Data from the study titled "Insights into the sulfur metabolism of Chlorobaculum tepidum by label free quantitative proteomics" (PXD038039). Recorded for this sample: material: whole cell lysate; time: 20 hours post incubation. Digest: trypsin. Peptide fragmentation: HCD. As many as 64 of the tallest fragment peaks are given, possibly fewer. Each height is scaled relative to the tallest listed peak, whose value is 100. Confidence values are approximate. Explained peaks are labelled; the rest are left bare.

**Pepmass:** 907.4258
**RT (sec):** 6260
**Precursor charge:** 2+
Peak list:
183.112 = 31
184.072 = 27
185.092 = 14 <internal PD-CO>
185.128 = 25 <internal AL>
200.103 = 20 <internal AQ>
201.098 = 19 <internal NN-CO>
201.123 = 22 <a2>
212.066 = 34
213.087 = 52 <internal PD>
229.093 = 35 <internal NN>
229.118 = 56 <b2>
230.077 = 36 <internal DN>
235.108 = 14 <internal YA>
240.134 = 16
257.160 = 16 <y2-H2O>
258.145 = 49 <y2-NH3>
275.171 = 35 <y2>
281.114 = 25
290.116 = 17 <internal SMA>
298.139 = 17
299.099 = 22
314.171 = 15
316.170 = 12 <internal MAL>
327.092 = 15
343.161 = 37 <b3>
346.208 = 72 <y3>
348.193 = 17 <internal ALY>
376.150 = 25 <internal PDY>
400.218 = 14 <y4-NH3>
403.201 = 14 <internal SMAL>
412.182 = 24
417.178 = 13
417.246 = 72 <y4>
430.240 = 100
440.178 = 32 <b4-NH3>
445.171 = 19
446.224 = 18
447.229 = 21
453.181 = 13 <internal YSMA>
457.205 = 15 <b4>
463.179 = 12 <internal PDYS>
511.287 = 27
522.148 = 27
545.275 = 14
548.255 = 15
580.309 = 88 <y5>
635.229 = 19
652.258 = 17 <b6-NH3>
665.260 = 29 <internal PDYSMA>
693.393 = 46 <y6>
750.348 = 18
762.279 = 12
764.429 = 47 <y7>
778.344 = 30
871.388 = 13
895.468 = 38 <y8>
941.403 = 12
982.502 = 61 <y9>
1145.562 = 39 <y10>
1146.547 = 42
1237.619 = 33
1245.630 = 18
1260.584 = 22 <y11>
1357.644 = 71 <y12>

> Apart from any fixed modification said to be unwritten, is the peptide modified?
No.

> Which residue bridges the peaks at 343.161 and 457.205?
The residue mass of asparagine (N) is 114.043, which matches the gap of 114.044.

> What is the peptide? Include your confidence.
LDNNPDYSMALYAAQK (secure)

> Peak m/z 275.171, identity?
The ion y2 gives the peak at m/z 275.171; it corresponds to the last 2 residues (QK), charge 1+.

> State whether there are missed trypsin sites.
Zero.

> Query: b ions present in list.
b2, b3 and b4.

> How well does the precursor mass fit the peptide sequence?
The computed m/z is 907.4249; the error is therefore +1.0 ppm.